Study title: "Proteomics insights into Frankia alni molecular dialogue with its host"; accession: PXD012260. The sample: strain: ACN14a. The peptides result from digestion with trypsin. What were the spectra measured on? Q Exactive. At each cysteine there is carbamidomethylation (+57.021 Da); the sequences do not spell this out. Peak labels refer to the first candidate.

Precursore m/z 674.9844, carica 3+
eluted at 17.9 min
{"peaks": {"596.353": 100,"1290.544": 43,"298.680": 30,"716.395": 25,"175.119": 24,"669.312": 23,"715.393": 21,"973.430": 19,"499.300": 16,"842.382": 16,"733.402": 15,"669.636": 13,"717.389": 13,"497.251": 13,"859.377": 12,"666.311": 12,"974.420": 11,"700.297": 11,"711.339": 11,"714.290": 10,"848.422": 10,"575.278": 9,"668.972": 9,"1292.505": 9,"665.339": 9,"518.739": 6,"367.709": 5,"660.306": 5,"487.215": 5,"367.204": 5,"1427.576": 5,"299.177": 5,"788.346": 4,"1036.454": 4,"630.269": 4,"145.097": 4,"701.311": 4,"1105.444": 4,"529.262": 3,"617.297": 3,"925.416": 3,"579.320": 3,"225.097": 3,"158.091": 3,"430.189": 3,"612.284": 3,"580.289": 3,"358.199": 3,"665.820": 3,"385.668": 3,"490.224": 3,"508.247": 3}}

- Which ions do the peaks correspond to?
  y1 +R (175.119) | y4 +PVQ (499.300) | y5 +P (596.353) | y5++ (298.680) | y6 +H (733.402) | y6++ (367.204) | y7 +D (848.422) | b6 (630.269) | b7 +A (701.311) | b8 +S (788.346) | b9 +A (859.377) | b9++ (430.189) | b10 +N (973.430) | b10++ (487.215) | b13 +MAD (1290.544) | b14 +H (1427.576) | b14++ (714.290) | y1-NH3 (158.091) | y5-NH3 (579.320) | y6-NH3 (716.395) | b6-H2O (612.284) | b8-H2O++ (385.668) | a2 (145.097) | precursor-H2O+++ (668.972) | precursor-NH3+++ (669.312)

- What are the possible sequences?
  TAGRDEASANMADHPPVQR
Chance of being right: 99%
Next best: none

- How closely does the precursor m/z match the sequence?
  Expected m/z 674.9852; deviation -1.2 ppm.

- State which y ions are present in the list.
  y1, y4, y5, y6 and y7.

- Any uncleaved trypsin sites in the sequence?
  Missed cleavage count: 1; located after R4.

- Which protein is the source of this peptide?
  Uncharacterized protein (FRAAL4381, Q0RHK3), residues 78 to 96.